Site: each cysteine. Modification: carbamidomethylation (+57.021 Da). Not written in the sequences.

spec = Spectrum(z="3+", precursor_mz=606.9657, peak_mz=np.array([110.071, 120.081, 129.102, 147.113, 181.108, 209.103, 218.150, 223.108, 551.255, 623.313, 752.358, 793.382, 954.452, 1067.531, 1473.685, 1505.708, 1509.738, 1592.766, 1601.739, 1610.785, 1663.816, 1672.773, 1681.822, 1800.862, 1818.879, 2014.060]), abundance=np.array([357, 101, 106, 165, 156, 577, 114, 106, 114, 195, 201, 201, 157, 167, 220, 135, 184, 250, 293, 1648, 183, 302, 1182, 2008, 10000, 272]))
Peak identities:
ion	m/z
immonium H	110.071
y1-H2O	129.102
y1	147.113
a2	181.108
b2	209.103
y2	218.150
b6	623.313
b7	752.358
y8	954.452
y9	1067.531
b13	1473.685
y13	1509.738
y14-H2O	1592.766
b14	1601.739
y14	1610.785
y15-H2O	1663.816
b15	1672.773
y15	1681.822
prec	1818.879
First choice: HATALEELSEQLEQAK + a sodium ion in place of a proton (+21.982 Da) (site open)
Match confidence: 0.90
Taxon: Homo sapiens
Neutral mass: 1817.875 Da

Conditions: Organism(s): Homo sapiens. The sample: strain: Jurkat T cells with Raji B cells; material: cell lysate; extract: Strep-Tactin affinity purification of PD-1 complexes. Digestion of the proteins employed trypsin. Instrument of acquisition: Orbitrap Fusion Lumos. Charge deconvolution was applied to those fragments whose charge was readable.